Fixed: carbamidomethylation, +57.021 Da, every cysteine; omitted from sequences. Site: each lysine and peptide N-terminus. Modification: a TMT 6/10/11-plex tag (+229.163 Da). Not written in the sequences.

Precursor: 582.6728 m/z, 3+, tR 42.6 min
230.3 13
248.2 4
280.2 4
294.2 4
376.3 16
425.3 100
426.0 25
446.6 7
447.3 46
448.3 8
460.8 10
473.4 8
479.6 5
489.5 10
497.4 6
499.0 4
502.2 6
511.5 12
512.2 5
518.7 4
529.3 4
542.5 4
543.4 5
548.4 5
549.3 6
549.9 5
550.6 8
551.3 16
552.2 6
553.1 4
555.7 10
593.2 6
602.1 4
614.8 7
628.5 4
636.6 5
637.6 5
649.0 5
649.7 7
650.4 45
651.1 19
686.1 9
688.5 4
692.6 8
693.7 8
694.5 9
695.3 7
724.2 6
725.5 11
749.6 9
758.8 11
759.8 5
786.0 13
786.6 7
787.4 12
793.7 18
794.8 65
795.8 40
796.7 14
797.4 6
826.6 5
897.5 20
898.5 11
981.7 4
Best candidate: KFDATYDAK
Estimated probability: 0.99
Modifications: only the fixed ones | Chemical formula: C72[13C]12H131N14[15N]3O22 | Calculated monoisotopic mass: 1744.9968 Da | Explained intensity: 37% | Bond coverage: 5 of 8 | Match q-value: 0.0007 | Species: Pelagomonas calceolata | Residues the ladder does not order: K1-D3, Y6-D7
Fragment assignments: 425.3 = b3++, 447.3 = y2, 650.4 = b7++, 897.5 = y6, 376.3 = y1, 511.5 = b5++, 898.5 = y6 isotope, 725.5 = y4, 460.8 = b4++, 686.1 = b8++, 448.3 = y2 isotope, 826.6 = y5

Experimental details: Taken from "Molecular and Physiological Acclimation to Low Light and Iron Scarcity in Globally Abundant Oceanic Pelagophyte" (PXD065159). The sample comes from Pelagomonas calceolata. Experimental condition: strain: CCMP1756; material: cells; medium: Aquil synthetic seawater; mixed conditions: iron replete, deplete and resupply at high and low light, day and night, plus pooled reference; fraction: 3. Proteins were subjected to digestion with trypsin. Instrument and fragmentation method: LTQ Orbitrap Velos, CID. The fragment scans are low resolution (about ±0.5 m/z).